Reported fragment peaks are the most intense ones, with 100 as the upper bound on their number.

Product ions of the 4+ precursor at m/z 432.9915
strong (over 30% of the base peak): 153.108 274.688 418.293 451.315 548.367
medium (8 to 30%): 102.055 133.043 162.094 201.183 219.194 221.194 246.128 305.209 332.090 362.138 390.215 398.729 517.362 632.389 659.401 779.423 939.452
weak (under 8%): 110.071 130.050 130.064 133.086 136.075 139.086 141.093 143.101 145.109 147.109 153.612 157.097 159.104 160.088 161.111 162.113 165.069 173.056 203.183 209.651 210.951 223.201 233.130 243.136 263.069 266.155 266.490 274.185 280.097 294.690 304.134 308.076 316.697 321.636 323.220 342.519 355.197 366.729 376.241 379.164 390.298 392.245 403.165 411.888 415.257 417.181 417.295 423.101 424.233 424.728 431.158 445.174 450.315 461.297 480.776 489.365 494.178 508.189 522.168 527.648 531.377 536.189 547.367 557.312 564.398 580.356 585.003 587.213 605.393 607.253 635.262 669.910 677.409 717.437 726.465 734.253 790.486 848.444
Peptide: (itraq8)-LVDM(ox)C(cam)IEPK(itraq8)
P(correct): 0.99
Modified residues: an iTRAQ 8-plex tag on the N-terminus, oxidation on M4, carbamidomethylation on C5 and an iTRAQ 8-plex tag on K9; Monoisotopic mass: 1727.9411 Da; Mass error: -2.5 ppm; Share of listed intensity explained: 54%; Bonds covered: 8 of 8; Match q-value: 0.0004; Observed mass: 1727.937 Da; Order not fixed by the main ion series: none
Assigned peaks: 451.32 is y1; 548.37 is y2; 274.69 is y2++; 677.41 is y3; 790.49 is y4; 418.29 is b1; 517.36 is b2; 632.39 is b3; 779.42 is b4; 939.45 is b5; 659.40 is y3-H2O; 390.30 is a1; 489.37 is a2; 263.07 is internal DM(ox); 362.14 is internal VDM(ox); 403.17 is internal C(cam)IE; 423.10 is internal DM(ox)C(cam); 522.17 is internal VDM(ox)C(cam); 102.06 is imm E; 133.04 is imm C(cam); 305.21 is tag ion

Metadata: The sample under study is from Phaeodactylum tricornutum. Sample details: material: cells. Proteolytic enzyme: trypsin. Measurements were performed with LTQ Orbitrap Velos as the instrument.